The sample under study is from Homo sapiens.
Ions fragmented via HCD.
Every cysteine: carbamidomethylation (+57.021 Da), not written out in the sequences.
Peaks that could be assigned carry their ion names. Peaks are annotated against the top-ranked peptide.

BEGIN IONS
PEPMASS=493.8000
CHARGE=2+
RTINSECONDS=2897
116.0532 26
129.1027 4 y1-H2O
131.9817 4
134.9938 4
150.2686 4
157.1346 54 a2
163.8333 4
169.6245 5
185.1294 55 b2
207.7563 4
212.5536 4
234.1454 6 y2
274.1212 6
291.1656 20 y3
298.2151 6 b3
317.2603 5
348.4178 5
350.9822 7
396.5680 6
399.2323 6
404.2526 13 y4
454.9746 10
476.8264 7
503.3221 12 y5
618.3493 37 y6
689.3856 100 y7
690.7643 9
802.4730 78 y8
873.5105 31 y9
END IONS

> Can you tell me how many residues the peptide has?
A total of 10 residues.

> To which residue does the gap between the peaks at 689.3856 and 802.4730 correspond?
Here the gap is 113.0874, a match for leucine or isoleucine (L/I) with its residue mass of 113.0841.

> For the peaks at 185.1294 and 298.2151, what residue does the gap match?
The gap equals 113.0857 and corresponds to leucine or isoleucine (L/I), which has a residue mass of 113.0841.

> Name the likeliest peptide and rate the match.
* LAIADVLGSK, very strong, 99%

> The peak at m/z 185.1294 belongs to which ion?
Peak m/z 185.1294 -> b2: the first 2 residues (LA), charge 1+.